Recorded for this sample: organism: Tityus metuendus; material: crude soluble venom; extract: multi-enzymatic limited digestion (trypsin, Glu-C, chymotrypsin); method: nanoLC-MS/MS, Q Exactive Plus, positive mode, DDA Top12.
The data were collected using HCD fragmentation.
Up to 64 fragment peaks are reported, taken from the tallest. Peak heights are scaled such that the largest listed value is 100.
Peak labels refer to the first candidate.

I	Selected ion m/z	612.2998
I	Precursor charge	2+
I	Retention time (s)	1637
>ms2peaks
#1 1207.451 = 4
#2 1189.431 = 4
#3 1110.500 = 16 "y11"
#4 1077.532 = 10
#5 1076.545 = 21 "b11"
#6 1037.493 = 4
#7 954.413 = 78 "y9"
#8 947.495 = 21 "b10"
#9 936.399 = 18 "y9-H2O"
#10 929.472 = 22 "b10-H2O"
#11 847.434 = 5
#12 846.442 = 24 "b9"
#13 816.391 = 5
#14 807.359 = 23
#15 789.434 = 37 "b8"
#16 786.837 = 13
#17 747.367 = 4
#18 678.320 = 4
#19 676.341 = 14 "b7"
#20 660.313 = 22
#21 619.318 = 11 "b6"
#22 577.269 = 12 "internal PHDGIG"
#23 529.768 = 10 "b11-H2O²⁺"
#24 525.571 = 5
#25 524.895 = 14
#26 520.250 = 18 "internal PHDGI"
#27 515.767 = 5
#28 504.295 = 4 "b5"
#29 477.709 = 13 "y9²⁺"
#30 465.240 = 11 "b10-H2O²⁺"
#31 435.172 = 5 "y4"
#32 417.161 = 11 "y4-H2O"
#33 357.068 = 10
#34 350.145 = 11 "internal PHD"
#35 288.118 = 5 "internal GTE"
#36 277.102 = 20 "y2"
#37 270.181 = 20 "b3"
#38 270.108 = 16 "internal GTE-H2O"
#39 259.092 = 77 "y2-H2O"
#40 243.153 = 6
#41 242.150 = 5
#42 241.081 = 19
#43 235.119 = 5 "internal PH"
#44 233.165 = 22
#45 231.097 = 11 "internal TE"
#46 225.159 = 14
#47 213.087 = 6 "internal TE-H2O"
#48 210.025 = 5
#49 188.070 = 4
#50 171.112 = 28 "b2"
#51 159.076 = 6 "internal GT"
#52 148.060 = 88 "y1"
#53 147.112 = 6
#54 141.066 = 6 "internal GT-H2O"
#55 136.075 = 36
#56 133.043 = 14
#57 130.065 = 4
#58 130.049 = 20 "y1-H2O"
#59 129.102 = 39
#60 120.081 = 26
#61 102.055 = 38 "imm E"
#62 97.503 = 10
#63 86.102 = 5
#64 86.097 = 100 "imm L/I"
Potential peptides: {"LGVPHDGIGTEE": 0.99}
Molecular formula: C52H82N14O20 | Calculated mass: 1222.5830 Da | Mass error: +1.7 ppm | Intensity explained: 70% | Backbone bonds with an ion: 10 of 11 | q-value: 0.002 | Observed mass: 1222.585 Da